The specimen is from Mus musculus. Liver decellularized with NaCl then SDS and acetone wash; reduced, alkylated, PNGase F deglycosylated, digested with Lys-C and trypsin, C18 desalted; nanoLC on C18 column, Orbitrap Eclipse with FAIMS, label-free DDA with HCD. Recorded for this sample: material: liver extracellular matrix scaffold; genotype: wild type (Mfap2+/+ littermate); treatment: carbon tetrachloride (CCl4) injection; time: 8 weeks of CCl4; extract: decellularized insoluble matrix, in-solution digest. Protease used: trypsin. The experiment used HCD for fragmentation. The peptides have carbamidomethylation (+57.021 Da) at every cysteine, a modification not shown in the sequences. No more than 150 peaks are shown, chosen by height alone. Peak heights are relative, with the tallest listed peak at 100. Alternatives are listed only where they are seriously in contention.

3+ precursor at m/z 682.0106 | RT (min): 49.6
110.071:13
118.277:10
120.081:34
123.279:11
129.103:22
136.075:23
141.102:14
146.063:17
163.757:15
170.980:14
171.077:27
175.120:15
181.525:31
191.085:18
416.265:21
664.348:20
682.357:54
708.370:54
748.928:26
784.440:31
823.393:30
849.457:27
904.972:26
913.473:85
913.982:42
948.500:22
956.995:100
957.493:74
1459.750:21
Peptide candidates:
1. MSEEAPRPLPLDYEQIR [very high]
Mods: none
Chemical formula: C89H142N24O29S
Calculated mass: 2043.0095 Da
Precursor error: +0.2 ppm
Intensity explained: 63%
Bonds covered: 8 of 16
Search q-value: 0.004
Protein match: Multimerin-2 (Mmrn2, A6H6E2)
Organism: Mus musculus
Observed mass: 2043.010 Da
Termini: one end was not made by the enzyme
Residues whose order the peaks leave open: P6-L11, Y13-E14, Q15-I16
Assigned peaks: 956.995: y16 2+, 913.473: y15 2+, 957.493: y16 2+ 13C, 708.370: y5, 913.982: y15 2+ 13C, 784.440: y13 2+, 823.393: y6, 904.972: y15-NH3 2+, 748.928: y12 2+, 136.075: immonium Y, 948.500: y16-NH3 2+, 416.265: y3, 191.085: a2, 175.120: y1